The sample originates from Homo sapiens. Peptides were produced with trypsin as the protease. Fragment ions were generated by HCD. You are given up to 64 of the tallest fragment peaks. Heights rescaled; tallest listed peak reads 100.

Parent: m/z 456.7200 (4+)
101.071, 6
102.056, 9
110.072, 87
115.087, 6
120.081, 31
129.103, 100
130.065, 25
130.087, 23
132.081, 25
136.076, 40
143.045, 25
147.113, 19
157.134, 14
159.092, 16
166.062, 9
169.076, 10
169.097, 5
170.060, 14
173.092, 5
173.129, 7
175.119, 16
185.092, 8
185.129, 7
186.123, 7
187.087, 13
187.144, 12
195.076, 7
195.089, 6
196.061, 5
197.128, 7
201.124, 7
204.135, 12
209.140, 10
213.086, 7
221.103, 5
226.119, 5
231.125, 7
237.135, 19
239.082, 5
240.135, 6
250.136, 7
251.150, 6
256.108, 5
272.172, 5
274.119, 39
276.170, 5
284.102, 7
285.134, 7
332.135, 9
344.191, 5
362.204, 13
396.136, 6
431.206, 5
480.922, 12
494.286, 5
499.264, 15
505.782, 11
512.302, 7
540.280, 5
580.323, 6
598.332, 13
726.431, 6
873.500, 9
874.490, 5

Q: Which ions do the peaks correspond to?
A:
y1 +K: 147.113
y2 +G: 204.135
y4 +GT: 362.204
y5 +H: 499.264
y5(2+): 250.136
y6 +V: 598.332
y7 +K: 726.431
y8 +F: 873.500
y9(2+) +H: 505.782
y1-H2O: 129.103
y1-NH3: 130.087
y2-H2O: 186.123
y4-H2O: 344.191
y4-NH3(2+): 173.092
y6-H2O: 580.323
b2-H2O: 284.102
a2: 274.119
internal VHFK: 512.302
Imm-E: 102.056
Imm-H: 110.072
Imm-F: 120.081
Imm-W: 159.092

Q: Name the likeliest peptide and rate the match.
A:
#1 DWEM(ox)HVHFKVHGTGK - near certain

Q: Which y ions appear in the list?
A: y1, y2, y4, y5, y6, y7, y8 and y9.

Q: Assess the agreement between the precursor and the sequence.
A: Calculation gives m/z 456.7216, hence an error of -3.5 ppm.

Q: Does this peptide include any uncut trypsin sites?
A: Uncut after K9; total 1.